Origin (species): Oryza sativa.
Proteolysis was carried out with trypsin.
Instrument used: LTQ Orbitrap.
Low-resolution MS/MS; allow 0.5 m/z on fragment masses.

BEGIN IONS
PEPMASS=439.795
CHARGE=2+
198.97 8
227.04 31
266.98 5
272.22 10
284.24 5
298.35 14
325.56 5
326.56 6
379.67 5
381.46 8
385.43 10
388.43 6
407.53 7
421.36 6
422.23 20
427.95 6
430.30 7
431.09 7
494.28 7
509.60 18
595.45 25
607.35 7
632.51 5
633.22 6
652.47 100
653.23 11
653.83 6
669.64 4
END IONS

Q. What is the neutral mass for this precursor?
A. 877.575 Da, the result of (m/z minus 1.00728) times 2.

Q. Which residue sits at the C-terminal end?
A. That is arginine (R).

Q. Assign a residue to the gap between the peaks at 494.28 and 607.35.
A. The two peaks differ by 113.07; this matches leucine or isoleucine (L/I), residue mass 113.08.

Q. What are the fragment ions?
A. 198.97 (a2); 227.04 (b2); 272.22 (y2); 284.24 (b3); 298.35 (y5^2); 381.46 (b4); 385.43 (y3); 494.28 (b5); 595.45 (y5); 607.35 (b6); 652.47 (y6)

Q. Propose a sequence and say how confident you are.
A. {"ILGPLLPR": 0.98}

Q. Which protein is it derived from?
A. Os02g0732700 protein (Os02g0732700, B9F2K2), residues 1502 to 1509.

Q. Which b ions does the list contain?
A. b2, b3, b4, b5 and b6.